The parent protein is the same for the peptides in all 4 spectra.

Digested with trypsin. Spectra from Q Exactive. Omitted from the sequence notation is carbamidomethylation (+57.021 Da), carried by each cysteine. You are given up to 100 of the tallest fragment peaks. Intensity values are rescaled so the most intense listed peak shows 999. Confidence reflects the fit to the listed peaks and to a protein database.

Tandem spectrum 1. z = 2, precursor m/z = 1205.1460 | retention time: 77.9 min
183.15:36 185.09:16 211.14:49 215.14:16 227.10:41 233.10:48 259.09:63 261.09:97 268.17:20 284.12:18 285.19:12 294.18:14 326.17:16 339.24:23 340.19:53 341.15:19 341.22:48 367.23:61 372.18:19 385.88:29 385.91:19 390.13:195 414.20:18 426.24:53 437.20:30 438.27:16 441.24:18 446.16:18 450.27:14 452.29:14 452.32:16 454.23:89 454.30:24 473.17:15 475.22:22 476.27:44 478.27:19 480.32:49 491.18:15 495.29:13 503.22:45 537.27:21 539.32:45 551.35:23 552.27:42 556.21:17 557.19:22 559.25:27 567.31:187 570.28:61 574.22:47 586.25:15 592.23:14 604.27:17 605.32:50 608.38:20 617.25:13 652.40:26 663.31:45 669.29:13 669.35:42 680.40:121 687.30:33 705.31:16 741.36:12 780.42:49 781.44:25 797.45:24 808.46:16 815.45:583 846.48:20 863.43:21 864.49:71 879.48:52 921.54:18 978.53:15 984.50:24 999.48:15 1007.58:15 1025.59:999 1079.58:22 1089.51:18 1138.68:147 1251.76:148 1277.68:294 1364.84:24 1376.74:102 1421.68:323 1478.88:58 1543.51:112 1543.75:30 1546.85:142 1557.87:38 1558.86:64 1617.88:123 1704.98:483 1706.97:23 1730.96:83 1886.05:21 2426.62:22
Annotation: y4+ (476.27); y5+ +E (605.32); y7+ +PI (815.45); y9+ +PI (1025.59); y10+ +I (1138.68); y11+ +L (1251.76); y12+ +I (1364.84); y14+ +GG (1478.88); y16+ +PE (1704.98); b2+ +ME (261.09); b3+ +E (390.13); b4+ +I (503.22); b5+ +T (604.27); b6+ +T (705.31); y7-H2O+ (797.45); y9-H2O+ (1007.58); b5-H2O+ (586.25); b6-H2O+ (687.30); a2+ (233.10); a4+ (475.22); IP-CO internal (183.15); IP internal (211.14); IT internal (215.14); PE internal (227.10); EE internal (259.09); PEG internal (284.12); PIE internal (340.19); PEGG internal (341.15); GGIL internal (341.22); EEI internal (372.18); PIET internal (441.24); PEGGI internal (454.23); PEGGIL internal (567.31); PIETE internal (570.28); PIETEV internal (669.35)
Best hit: MEEITTPEGGILIPIPIETEVK
Probability correct: 99%
Likely interfering peptide: IAEPLGVIAGIVPTTNPTSTAIFK (2+, m/z 1205.69): y2+ (294.18); b7+ (680.40); y8+ (864.49); b10+ (921.54); y9+ (978.53); y10+ (1079.58); y12+ (1277.68); y13+ (1376.74); y15+ (1546.85); y16+ (1617.88)

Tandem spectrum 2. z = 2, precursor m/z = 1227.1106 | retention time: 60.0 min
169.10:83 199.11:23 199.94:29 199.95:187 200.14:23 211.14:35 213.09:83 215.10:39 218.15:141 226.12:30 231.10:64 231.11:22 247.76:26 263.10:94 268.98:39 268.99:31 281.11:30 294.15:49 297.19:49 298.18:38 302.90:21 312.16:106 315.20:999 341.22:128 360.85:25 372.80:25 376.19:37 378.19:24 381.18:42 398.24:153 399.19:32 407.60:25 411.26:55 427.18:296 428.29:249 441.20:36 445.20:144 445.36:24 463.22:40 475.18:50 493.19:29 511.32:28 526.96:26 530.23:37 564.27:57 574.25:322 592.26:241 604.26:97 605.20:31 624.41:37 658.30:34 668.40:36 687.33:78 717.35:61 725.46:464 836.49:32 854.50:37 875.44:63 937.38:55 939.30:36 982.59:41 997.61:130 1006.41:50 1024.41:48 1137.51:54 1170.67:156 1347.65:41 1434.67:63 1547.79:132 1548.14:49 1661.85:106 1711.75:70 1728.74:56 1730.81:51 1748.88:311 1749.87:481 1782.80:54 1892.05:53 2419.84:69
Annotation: y2+ +AK (218.15); y3+ +P (315.20); y4+ +L (428.29); y7+ +PTV (725.46); y8+ +E (854.50); y9+ +K (982.59); y11+ +ST (1170.67); y14+ +FDD (1547.79); y15+ +N (1661.85); y16+ +S (1748.88); b2+ +ET (231.10); b4+ +VD (445.20); b5+ +F (592.26); b15+ (1728.74); y2-H2O+ (200.14); y3-H2O+ (297.19); y3-NH3+ (298.18); y4-NH3+ (411.26); y8-H2O+ (836.49); b2-H2O+ (213.09); b3-H2O+ (312.16); b4-H2O+ (427.18); b5-H2O+ (574.25); b6-H2O+ (687.33); b15-NH3+ (1711.75); a5+ (564.27); PA internal (169.10); PT internal (199.11); LP internal (211.14); VD internal (215.10); DF internal (263.10); DFI internal (376.19); TVDF internal (463.22); y16+ 13C (1749.87)
Best hit: ETVDFISNFDDSTKEPTVLPAK
Probability correct: 99%

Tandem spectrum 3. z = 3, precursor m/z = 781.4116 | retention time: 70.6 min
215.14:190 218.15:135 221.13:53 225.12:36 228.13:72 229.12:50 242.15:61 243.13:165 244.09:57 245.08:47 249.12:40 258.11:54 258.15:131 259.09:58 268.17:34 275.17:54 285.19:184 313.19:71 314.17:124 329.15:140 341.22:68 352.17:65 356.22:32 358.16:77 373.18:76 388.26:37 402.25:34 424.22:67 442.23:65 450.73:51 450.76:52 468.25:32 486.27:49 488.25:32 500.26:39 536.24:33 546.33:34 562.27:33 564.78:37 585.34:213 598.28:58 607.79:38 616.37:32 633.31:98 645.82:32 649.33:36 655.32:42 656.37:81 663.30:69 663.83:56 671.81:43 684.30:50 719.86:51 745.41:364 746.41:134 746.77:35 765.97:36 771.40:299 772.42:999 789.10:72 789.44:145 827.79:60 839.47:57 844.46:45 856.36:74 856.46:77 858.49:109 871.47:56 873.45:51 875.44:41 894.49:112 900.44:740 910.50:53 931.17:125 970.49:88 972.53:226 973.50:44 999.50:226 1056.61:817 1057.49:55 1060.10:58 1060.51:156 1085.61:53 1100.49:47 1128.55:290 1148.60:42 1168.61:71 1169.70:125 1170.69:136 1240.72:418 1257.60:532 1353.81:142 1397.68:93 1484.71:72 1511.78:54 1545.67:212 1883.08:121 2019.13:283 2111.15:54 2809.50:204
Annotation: y2+ +QK (275.17); y3+ +I (388.26); y5+ +DL (616.37); y6+ +E (745.41); y7+ +I (858.49); y8+ +N (972.53); y9+ +L (1085.61); b3+ +RTD (373.18); b4+ +I (486.27); b5+ +V (585.34); b6+ +A (656.37); b7+ +D (771.40); b8+ +E (900.44); b8++ (450.73); b9+ +V (999.50); b9++ (500.26); b10+ +E (1128.55); b10++ (564.78); b11+ +E (1257.60); b13+ +LN (1484.71); y2-NH3+ (258.15); LNI internal (341.22); EVE internal (358.16)
Best hit: RTDIVADEVEELNIEDLIQK
Probability correct: 99%
Likely interfering peptide: GAAIELSDGSTVHSDITILAIGVKPENTLAK (4+, m/z 780.93): y2+ (218.15); b4+ (313.19); b5+ (442.23); y5+ (546.33); y7+ (772.42); y10+ (1056.61); y12+ (1240.72); y13+ (1353.81); y18+ (1883.08)

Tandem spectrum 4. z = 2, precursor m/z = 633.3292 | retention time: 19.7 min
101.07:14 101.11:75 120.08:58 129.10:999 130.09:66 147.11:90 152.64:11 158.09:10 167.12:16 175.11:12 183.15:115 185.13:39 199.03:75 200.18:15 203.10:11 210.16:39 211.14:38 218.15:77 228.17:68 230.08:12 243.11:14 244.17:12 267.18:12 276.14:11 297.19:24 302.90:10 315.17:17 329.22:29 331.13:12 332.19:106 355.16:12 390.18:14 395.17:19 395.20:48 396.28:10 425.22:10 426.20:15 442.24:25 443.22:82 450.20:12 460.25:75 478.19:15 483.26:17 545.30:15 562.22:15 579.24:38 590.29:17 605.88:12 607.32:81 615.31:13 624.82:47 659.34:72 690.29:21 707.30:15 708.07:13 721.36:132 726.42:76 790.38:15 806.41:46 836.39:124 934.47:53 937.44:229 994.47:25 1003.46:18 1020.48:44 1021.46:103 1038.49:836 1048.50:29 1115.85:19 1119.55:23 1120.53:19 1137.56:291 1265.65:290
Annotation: y1+ +K (147.11); y2+ +A (218.15); y3+ +N (332.19); y4+ +Q (460.25); y5+ +F (607.32); y6+ +N (721.36); y7+ +D (836.39); y8+ +T (937.44); y9+ +T (1038.49); y10+ +V (1137.56); b2+ +KV (228.17); b3+ +T (329.22); b5+ +TD (545.30); b6+ +N (659.34); b7+ +F (806.41); b8+ +Q (934.47); b9+ +N (1048.50); b10+ +A (1119.55); y1-H2O+ (129.10); y1-NH3+ (130.09); y3-NH3+ (315.17); y4-H2O+ (442.24); y4-NH3+ (443.22); y5-NH3+ (590.29); y9-H2O+ (1020.48); y9-NH3+ (1021.46); y10-NH3+ (1120.53); b2-H2O+ (210.16); b2-NH3+ (211.14); b7-NH3++ (395.20); a1+ (101.11); a2+ (200.18); parent-NH3++ (624.82); parent+ (1265.65); TT-CO internal (175.11); TT internal (203.10); DN internal (230.08); QN internal (243.11); FQ internal (276.14); TDN internal (331.13); NFQ internal (390.18); TDNF internal (478.19); Imm-Q (101.07); Imm-F (120.08)
Best hit: KVTTDNFQNAK
Probability correct: 99%

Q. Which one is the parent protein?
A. DNA gyrase subunit A (gyrA, A0A0B7GWI4, Treponema phagedenis).

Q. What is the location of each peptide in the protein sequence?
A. MEEITTPEGGILIPIPIETEVK (1-22), ETVDFISNFDDSTKEPTVLPAK (145-166), RTDIVADEVEELNIEDLIQK (488-507), KVTTDNFQNAK (628-638).

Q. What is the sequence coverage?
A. 75 of its 838 residues (9%).